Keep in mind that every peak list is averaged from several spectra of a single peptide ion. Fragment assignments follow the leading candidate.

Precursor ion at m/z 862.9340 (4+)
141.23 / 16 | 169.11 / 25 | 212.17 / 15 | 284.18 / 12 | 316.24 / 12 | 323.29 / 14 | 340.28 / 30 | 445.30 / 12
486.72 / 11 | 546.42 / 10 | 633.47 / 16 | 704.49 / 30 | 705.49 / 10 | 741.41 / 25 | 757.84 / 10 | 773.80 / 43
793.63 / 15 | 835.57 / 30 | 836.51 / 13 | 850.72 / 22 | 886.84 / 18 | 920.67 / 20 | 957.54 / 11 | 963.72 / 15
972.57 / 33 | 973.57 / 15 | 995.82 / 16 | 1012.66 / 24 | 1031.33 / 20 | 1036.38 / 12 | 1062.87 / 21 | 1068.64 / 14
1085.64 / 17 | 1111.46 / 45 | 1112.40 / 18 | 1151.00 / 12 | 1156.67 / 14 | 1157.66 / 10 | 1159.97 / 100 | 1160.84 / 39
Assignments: {"633.47": "y6", "704.49": "y7 +A", "835.57": "y8 +M", "972.57": "y9 +H", "1085.64": "y10 +L", "1156.67": "y11 +A", "793.63": "y15^2+", "850.72": "y16^2+ +N", "963.72": "y18^2+ +LL", "1062.87": "y20^2+ +PT", "1111.46": "y21^2+ +P", "741.41": "y21^3+", "1159.97": "y22^2+ +P", "773.80": "y22^3+", "886.84": "y25^3+ +PNK", "1012.66": "y28^3+ +FET", "445.30": "b8^2+", "316.24": "a3", "1068.64": "y10-17 or y30^3+", "705.49": "y7 isotope", "836.51": "y8 isotope", "973.57": "y9 isotope", "1157.66": "y11 isotope"}
Proposed sequence: MDPAFETPNKPPPTLLNAATWALHMAGSSNLR, high, 99%
PTMs: none | Molecular formula: C153H238N42O45S2 | Monoisotopic mass: 3447.7068 Da | Backbone bonds with an ion: 15 of 31 | Stretches of unproven order: M1-A4, F5-T7, N9-K10, P13-T14, A18-W21, G27-R32

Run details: Species: Zea mays. Fragmentation used: HCD. The fragment scans are low resolution (about ±0.5 m/z).